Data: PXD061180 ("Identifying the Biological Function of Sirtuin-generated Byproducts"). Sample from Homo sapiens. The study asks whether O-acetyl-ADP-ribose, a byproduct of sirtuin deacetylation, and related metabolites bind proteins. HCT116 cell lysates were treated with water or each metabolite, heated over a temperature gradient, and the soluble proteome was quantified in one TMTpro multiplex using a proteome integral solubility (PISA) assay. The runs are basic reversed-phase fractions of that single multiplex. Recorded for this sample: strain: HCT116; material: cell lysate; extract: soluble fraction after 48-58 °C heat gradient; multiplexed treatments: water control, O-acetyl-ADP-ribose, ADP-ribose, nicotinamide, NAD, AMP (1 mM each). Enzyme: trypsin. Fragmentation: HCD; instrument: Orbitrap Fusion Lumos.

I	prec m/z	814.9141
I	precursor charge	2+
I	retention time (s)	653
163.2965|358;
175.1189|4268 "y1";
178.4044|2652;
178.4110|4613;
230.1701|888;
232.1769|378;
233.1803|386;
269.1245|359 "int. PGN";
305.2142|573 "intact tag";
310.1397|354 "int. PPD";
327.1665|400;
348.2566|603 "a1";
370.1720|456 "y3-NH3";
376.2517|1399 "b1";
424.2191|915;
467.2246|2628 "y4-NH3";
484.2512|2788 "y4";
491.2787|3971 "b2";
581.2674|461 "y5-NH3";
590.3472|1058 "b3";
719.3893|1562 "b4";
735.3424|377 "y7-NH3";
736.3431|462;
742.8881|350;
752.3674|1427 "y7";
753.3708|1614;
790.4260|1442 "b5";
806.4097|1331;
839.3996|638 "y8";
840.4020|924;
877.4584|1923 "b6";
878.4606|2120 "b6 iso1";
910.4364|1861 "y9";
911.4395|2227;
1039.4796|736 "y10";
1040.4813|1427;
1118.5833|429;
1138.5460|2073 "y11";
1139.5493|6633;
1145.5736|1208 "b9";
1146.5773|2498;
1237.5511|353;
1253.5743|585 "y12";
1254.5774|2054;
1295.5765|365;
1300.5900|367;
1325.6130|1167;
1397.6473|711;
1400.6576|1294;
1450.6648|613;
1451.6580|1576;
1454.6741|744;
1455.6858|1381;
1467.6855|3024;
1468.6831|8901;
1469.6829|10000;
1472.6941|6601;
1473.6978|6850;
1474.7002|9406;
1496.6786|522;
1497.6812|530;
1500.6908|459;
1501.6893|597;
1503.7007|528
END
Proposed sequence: (+304.21)-ADVEASPGNPPDR 99%
Modified residues: a TMTpro tag on the N-terminus; Bonds covered: 8 of 12; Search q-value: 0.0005; Protein match: Transmembrane protein 51 (TMEM51, Q9NW97); Location: 177-189; Observed mass: 1627.814 Da; Stretches of unproven order: P7-N9, P10-D12